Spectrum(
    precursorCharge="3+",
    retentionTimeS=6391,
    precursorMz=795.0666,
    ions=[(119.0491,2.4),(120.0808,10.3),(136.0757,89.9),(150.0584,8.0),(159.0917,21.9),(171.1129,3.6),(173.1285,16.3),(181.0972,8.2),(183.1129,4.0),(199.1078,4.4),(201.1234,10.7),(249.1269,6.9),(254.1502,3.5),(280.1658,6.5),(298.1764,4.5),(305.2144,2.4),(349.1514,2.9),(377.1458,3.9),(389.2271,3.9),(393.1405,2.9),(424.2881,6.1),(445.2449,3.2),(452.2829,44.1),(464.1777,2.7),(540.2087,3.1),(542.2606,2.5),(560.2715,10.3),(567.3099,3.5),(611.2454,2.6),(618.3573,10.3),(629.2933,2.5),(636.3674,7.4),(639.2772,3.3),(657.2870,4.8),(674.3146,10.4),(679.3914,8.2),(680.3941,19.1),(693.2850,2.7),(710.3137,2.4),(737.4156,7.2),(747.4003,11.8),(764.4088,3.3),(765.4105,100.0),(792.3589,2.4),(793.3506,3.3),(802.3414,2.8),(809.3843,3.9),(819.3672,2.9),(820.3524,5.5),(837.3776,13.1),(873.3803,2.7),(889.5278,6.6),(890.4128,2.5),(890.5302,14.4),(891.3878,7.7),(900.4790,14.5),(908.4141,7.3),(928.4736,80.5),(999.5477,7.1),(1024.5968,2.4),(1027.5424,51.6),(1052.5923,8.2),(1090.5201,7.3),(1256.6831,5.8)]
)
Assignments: 150.0584 (y1 +M), 249.1269 (y2 +V), 452.2829 (b1 +[TMTpro]-F), 636.3674 (b3 +PS), 765.4105 (b4 +E), 928.4736 (b5 +Y), 1027.5424 (b6 +V), 618.3573 (b3-H2O), 747.4003 (b4-H2O), 424.2881 (a1), 737.4156 (a4), 900.4790 (a5), 999.5477 (a6), 171.1129 (AV internal), 173.1285 (TV-CO internal), 181.0972 (PT-H2O internal), 183.1129 (TV-H2O internal), 199.1078 (PT internal), 201.1234 (TV internal), 280.1658 (VPT-H2O internal), 298.1764 (VPT internal), 349.1514 (NYA internal), 377.1458 (FDN internal), 393.1405 (DNY internal), 445.2449 (PTVF internal), 464.1777 (DNYA internal), 540.2087 (FDNY internal), 560.2715 (PTVFD internal), 674.3146 (PTVFDN internal), 120.0808 (immonium F), 136.0757 (immonium Y), 305.2144 (tag ion)
Interpretation: [TMTpro]-FPSEYVPTVFDNYAVTVM - 0.90
Modified residues: a TMTpro tag on the N-terminus; Elemental formula: C106[13C]7H164N20[15N]2O32S; Mass error: +0.1 ppm; Explained intensity: 75%; Bonds covered: 7 of 17; From protein: Cell division control protein 42 homolog (Cdc42, Q8CFN2); Peptide ends: one end was not made by the enzyme

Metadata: In terms of species, the sample is from Rattus norvegicus. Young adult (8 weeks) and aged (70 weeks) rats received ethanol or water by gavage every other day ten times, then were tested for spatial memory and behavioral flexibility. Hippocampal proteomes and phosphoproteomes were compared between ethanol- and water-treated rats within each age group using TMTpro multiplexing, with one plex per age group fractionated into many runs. Recorded for this sample: material: hippocampus; time: aged (70 weeks old at start); tmt mix: ethanol gavage and water gavage rats; fraction: 6. For digestion, trypsin was used. Measured on Q Exactive HF.